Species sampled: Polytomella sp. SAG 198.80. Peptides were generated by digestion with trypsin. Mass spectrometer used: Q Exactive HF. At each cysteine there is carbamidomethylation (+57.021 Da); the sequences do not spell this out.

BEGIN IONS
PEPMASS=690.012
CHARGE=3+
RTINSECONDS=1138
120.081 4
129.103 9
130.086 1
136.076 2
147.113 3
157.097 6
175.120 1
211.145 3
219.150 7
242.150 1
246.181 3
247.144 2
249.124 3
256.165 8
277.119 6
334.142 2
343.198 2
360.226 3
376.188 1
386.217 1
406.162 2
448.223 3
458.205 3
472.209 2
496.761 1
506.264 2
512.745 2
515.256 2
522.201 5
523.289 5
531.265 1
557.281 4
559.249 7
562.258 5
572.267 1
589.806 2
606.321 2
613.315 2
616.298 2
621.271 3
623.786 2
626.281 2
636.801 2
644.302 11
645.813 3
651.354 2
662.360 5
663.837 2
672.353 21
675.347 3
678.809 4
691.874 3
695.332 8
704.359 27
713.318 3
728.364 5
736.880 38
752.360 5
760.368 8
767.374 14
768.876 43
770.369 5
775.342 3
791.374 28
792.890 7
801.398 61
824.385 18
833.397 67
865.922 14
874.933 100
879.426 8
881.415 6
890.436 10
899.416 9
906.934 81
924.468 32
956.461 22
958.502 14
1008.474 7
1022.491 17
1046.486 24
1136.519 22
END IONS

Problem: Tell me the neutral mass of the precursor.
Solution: 2067.014 Da, i.e. (m/z − 1.00728) × 3.

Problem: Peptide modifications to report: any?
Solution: Yes. The peptide carries the following: oxidation on M14.

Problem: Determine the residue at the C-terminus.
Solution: Lysine (K).

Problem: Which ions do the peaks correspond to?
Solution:
* 147.113 = y1 +K
* 246.181 = y2 +V
* 360.226 = y3 +N
* 523.289 = y4 +Y
* 767.374 = y6 +PM[Oxidation]
* 1022.491 = y9 +PGT
* 589.806 = y10²⁺ +R
* 704.359 = y12²⁺ +TQ
* 768.876 = y13²⁺ +E
* 833.397 = y14²⁺ +E
* 906.934 = y15²⁺ +F
* 956.461 = y16²⁺ +V
* 157.097 = b2 +GV
* 256.165 = b3 +V
* 890.436 = b8
* 130.086 = y1-NH3
* 343.198 = y3-NH3
* 506.264 = y4-NH3
* 606.321 = y5-CH4SO
* 958.502 = y9-CH4SO
* 672.353 = y12-CH4SO²⁺
* 736.880 = y13-CH4SO²⁺
* 760.368 = y13-NH3²⁺
* 801.398 = y14-CH4SO²⁺
* 824.385 = y14-H2O²⁺
* 874.933 = y15-CH4SO²⁺
* 924.468 = y16-CH4SO²⁺
* 515.256 = b9-NH3²⁺
* 129.103 = a2
* 219.150 = int VF-CO
* 247.144 = int VF
* 249.124 = int FE-CO
* 277.119 = int FE
* 376.188 = int VFE
* 386.217 = int TQR
* 406.162 = int FEE
* 522.201 = int PM[Oxidation]YN
* 621.271 = int PM[Oxidation]YNV
* 120.081 = imm F
* 136.076 = imm Y

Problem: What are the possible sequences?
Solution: GVVFEETQRPGTPM[Oxidation]YNVK
How sure: near certain

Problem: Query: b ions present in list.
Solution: b2, b3 and b8.